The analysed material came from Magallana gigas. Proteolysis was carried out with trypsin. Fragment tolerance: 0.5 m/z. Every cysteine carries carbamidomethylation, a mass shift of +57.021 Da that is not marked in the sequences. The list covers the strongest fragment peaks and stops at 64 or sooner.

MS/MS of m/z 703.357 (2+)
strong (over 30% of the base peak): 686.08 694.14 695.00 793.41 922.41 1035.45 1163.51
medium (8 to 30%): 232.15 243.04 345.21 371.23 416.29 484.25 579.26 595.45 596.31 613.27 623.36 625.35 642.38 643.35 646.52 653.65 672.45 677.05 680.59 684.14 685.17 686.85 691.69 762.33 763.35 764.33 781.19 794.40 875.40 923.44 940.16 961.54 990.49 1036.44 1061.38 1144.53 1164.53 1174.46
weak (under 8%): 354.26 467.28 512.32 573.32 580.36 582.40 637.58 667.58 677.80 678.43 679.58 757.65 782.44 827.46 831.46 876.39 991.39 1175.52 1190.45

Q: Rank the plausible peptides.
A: NQQLEVDYALGR (prob. 99%)

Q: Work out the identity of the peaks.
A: 232.15 y2; 243.04 b2; 345.21 y3; 354.26 b3-NH3; 371.23 b3; 416.29 y4; 467.28 b4-NH3; 484.25 b4; 573.32 y10-H2O++; 579.26 y5; 580.36 y5 iso1; 582.40 y10++; 596.31 b5-NH3; 613.27 b5; 646.52 y11++; 793.41 y7; 794.40 y7 iso1; 827.46 b7; 922.41 y8; 923.44 y8 iso1; 990.49 b8; 991.39 b8 iso1; 1035.45 y9; 1036.44 y9 iso1; 1061.38 b9; 1163.51 y10; 1164.53 y10 iso1; 1174.46 b10; 1175.52 b10 iso1